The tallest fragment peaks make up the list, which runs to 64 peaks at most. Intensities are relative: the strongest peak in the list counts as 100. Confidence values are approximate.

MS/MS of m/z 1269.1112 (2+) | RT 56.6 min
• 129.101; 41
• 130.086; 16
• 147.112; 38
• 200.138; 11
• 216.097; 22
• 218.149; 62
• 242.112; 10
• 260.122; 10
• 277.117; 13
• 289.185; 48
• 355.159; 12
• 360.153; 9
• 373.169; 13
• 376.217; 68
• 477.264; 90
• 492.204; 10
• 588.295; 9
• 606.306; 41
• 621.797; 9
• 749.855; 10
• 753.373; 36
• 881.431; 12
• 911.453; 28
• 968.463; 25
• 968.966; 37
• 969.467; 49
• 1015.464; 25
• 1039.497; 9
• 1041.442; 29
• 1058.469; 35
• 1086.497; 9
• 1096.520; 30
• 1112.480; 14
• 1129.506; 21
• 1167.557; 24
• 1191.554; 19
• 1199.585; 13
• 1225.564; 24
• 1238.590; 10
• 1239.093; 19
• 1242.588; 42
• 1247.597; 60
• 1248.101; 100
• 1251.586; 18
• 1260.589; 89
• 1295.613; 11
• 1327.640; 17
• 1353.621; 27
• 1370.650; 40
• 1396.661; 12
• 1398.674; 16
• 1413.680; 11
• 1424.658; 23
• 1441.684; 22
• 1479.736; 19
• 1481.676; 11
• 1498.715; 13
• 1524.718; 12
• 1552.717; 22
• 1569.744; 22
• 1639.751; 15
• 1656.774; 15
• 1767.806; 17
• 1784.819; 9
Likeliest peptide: [Carbamyl]-LSELDDRADALQAGASQFETSAAK, 99%
Elemental formula: C105H169N31O42
Calculated mass: 2536.2041 Da
Precursor error: +1.5 ppm
Matched intensity: 79%
Measured neutral mass: 2536.208 Da
Order taken from the database: L1-E3, L4-D5, R7-D9
Peak assignments:
147.112 → y1
218.149 → y2
289.185 → y3
376.217 → y4
477.264 → y5
606.306 → y6
753.373 → y7
881.431 → y8
968.463 → y9
1039.497 → y10
1096.520 → y11
1167.557 → y12
1295.613 → y13
1479.736 → y15
911.453 → y18²⁺
968.966 → y19²⁺
373.169 → b3
1058.469 → b9
1129.506 → b10
1242.588 → b11
1370.650 → b12
1441.684 → b13
1498.715 → b14
749.855 → b14²⁺
1569.744 → b15
1656.774 → b16
1784.819 → b17
130.086 → y1-NH3
200.138 → y2-H2O
588.295 → y6-H2O
355.159 → b3-H2O
1041.442 → b9-NH3
1112.480 → b10-NH3
1225.564 → b11-NH3
1353.621 → b12-NH3
1424.658 → b13-NH3
1481.676 → b14-NH3
1552.717 → b15-NH3
1639.751 → b16-NH3
1767.806 → b17-NH3
129.101 → a1
1413.680 → a13
1260.589 → prec-NH3²⁺
216.097 → SQ internal
242.112 → TSA-H2O internal
260.122 → TSA internal
277.117 → FE internal
492.204 → SQFE internal
969.467 → y19²⁺ M+1

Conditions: Taxonomy: Homo sapiens. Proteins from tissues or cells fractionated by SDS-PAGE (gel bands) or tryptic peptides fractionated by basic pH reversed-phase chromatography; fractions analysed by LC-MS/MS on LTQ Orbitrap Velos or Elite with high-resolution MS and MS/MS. Conditions of this sample: clinical group: histologically normal; time: fetal; material: testis; extract: basic reversed-phase peptide fractionation; method: basic reversed-phase fractionation, LTQ Orbitrap Elite; fraction: 24. The protease here was trypsin. Tandem mass spectra were obtained by HCD.